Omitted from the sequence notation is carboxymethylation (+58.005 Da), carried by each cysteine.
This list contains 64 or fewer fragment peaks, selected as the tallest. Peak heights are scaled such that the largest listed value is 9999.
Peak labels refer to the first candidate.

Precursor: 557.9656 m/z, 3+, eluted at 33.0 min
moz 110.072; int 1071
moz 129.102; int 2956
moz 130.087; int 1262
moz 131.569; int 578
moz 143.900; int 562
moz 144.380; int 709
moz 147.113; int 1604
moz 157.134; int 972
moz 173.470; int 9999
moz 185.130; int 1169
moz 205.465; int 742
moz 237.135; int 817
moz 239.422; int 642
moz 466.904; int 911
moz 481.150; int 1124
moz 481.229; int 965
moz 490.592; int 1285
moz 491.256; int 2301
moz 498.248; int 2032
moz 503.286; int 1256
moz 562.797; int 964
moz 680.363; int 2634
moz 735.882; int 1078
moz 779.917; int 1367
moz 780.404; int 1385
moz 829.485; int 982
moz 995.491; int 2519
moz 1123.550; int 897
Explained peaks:
129.102,y1-H2O
680.363,y11++
995.491,y8
498.248,y8++
147.113,y1
779.917,y13++
130.087,y1-NH3
503.286,y4
185.130,b2
735.882,y12-NH3++
110.072,immonium H
157.134,a2
Matches:
- LAQHVKPEEHEQVK: 0.90
Modifications: none
Elemental formula: C73H118N22O23
Theoretical neutral mass: 1670.8740 Da
Mass error: +0.6 ppm
Matched intensity: 44%
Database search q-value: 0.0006
Protein match: Uveal autoantigen with coiled-coil domains and ankyrin repeats (UACA, Q9BZF9)
Protein's organism: Homo sapiens
Precursor neutral mass: 1670.875 Da
Residues whose order the peaks leave open: H4-K6, P7-H10, E11-V13

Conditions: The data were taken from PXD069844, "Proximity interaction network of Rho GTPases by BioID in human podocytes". The analysed material came from Homo sapiens. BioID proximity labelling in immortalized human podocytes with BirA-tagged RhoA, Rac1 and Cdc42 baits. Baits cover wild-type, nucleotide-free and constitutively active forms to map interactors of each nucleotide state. Sample conditions: material: immortalized podocytes, streptavidin pulldown; treatment: BioID bait Rac1; genotype: wild type. Digestion was done with trypsin. The experiment used Orbitrap Fusion as its mass spectrometer.